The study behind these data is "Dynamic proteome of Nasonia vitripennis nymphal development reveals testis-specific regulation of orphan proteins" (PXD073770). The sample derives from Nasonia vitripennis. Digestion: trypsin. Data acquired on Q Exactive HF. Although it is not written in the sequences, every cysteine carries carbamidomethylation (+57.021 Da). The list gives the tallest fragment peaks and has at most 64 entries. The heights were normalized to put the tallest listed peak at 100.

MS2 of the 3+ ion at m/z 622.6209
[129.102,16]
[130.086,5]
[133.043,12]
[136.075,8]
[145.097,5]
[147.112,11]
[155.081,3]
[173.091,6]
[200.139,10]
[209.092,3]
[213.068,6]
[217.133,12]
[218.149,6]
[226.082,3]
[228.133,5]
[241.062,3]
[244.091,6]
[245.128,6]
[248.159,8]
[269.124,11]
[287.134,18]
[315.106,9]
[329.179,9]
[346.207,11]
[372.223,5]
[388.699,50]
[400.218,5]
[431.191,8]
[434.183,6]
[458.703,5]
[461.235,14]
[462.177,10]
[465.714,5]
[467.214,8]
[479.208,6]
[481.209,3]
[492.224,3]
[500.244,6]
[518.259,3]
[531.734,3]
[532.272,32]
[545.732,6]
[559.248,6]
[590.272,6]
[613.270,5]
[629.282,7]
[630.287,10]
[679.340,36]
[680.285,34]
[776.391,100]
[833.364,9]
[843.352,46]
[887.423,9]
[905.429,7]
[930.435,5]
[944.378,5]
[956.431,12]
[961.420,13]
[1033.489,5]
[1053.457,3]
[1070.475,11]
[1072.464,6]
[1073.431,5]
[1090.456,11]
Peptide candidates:
* CPGFKQDGAEPFADQAK | high
Precursor mass error: -0.3 ppm
Bonds covered: 12 of 16
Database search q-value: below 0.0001
Precursor neutral mass: 1864.841 Da
Order not shown by the fragments: C1-G3, Q6-D7, G8-A9
Interpreted peaks:
y7	776.391
y7^2+	388.699
y6	679.340
y5	532.272
y1-18	129.102
y4	461.235
b9	961.420
int(PF-28)	217.133
a1	133.043
y3	346.207
b10	1090.456
y1	147.112
y2-18	200.139
b4	462.177
y12-17^2+	630.287
b3	315.106
y3-17	329.179
y8-18	887.423
b7	833.364
int(PFAD)	431.191
y8	905.429
b10^2+	545.732
int(PF)	245.128
int(PFADQ)	559.248
int(QD)	244.091
y2	218.149
a4	434.183
b5	590.272
y1-17	130.086
b9-17	944.378
b10-17	1073.431
y10	1033.489
b9^2+	481.209
int(PG)	155.081